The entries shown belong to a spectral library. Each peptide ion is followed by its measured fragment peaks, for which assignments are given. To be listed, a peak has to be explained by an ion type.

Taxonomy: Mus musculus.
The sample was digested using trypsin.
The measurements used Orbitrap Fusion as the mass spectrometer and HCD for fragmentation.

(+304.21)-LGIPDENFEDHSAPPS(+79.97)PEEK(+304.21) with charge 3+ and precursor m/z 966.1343
110.071	92	imm H
305.215	71	cleaved tag
418.300	59	b(1)
438.244	28	y(5)-98^2+
451.320	100	y(1)
475.320	43	b(2)
535.298	31	y(7)-98^2+
580.362	36	y(2)
584.286	62	y(7)^2+
588.405	79	b(3)
800.491	29	b(5)
806.461	70	y(4)
820.901	30	b(12)-18^2+
829.900	32	b(12)^2+
830.404	43	b(12)^2+ iso1
856.417	46	b(13)-18^2+
865.420	29	b(13)^2+
875.480	74	y(5)-98
933.483	24	precursor-98^3+
1043.575	29	b(7)
1069.588	49	y(7)-98
1434.708	70	b(10)
Assignment confidence: very strong